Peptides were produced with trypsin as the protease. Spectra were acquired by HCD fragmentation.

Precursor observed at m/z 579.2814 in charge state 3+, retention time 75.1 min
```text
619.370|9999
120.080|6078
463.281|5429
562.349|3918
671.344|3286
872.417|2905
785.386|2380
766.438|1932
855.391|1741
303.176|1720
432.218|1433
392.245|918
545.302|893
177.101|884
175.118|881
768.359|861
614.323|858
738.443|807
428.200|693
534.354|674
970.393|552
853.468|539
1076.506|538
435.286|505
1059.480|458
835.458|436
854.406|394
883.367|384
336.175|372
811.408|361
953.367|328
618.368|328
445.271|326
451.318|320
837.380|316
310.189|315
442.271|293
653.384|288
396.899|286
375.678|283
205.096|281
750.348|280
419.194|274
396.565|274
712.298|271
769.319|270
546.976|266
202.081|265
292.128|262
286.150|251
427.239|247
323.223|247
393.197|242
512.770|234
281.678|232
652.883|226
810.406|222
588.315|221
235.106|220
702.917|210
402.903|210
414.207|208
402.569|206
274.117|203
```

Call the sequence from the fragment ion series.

With a charge of 3+, the precursor at m/z 579.2814 amounts to 1734.822 Da as a neutral molecule.

Stepping through the y ions from the C-terminus, beginning from water plus a proton (19.018):
y1 175.118: +156.100 = R
y2 303.176: +128.058 = Q
y3 432.218: +129.042 = E
y4 545.302: +113.084 = L/I
y5 712.298: +166.996 = S(+79.97)
y6 769.319: +57.021 = G
y7 883.367: +114.048 = N
y8 970.393: +87.026 = S
Intact peptide (MH+) less the final y ion: 765.44 = residues not identified by this step

b-ion ladder, read starting at the N-terminus, from a single proton (1.007):
b1 392.245: +391.238 = S with the terminal +304.21
b2 463.281: +71.036 = A
b3 562.349: +99.068 = V
b4 619.370: +57.021 = G
b5 766.438: +147.068 = F
b6 853.468: +87.030 = S

It matches [TMTpro]-SAVGFSNGS[Phospho]LEQR, which is 1734.826 Da by calculation. Telling L from I takes more than these masses.

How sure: 99%
Ions assigned: b4 = 619.37, F immonium = 120.08, b2 = 463.28, b3 = 562.35, y6-H3PO4 = 671.34, y8-H3PO4 = 872.42, y7-H3PO4 = 785.39, b5 = 766.44, y2 = 303.18, y3 = 432.22, b1 = 392.25, y4 = 545.30, int. GF-CO = 177.10, y1 = 175.12, y5-H3PO4 = 614.32, a5 = 738.44, a3 = 534.35, y8 = 970.39, b6 = 853.47, y10-H3PO4 = 1076.51, a2 = 435.29, b6-H2O = 835.46, y7 = 883.37, y6-H3PO4++ = 336.18, y8-NH3 = 953.37, b2-H2O = 445.27, int. GF = 205.10, y5 = 712.30, y6 = 769.32, int. SN = 202.08, int. GFS = 292.13, y2-NH3 = 286.15, y7-H3PO4++ = 393.20, int. FS = 235.11, y3-H2O = 414.21, int. GFS-H2O = 274.12